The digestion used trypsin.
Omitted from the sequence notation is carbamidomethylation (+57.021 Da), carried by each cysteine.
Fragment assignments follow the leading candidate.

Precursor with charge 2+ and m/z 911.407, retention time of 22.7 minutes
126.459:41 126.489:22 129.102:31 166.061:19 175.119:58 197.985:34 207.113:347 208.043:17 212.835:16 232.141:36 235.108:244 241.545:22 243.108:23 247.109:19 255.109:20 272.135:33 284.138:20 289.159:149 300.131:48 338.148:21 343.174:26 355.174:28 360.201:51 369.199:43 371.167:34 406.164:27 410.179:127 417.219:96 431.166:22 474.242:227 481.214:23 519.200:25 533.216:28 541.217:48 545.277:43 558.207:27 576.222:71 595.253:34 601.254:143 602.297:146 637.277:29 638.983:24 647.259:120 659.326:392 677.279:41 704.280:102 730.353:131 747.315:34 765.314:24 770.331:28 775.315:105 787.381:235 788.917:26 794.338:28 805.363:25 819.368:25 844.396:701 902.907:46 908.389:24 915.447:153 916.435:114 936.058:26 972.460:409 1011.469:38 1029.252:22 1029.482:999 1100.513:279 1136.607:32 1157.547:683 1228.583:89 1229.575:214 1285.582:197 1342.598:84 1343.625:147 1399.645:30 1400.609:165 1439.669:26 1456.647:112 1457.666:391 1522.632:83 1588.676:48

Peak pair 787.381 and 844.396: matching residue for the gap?
Here the gap is 57.015, a match for glycine (G) with its residue mass of 57.021.

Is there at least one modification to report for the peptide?
No reportable modification.

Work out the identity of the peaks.
175.12	y1
207.11	a2
232.14	y2
235.11	b2
243.11	int GGGA
272.14	y3-NH3
289.16	y3
338.15	a3
343.17	y4-NH3
360.20	y4
417.22	y5
474.24	y6
519.20	b6-H2O
545.28	y7
576.22	b7-H2O
602.30	y8
647.26	b8-H2O
659.33	y9
704.28	b9-H2O
730.35	y10
775.32	b10-H2O
787.38	y11
844.40	y12
902.91	p-NH3^2
915.45	y13
972.46	y14
1029.48	y15
1100.51	y16
1157.55	y17
1228.58	y18
1285.58	y19
1342.60	y20
1399.65	y21
1456.65	y22

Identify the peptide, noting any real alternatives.
* SFMGGGGAGAGGAGGAGGAGGAGGR 0.99

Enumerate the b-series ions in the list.
b2.

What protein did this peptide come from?
SGTA homodimerisation domain-containing protein (SMACR_03770, A0A8S8ZHQ7), residues 386 to 410.

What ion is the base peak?
The signal at m/z 1029.482 is annotated y15: the last 15 residues (GGAGGAGGAGGAGGR), charge 1+.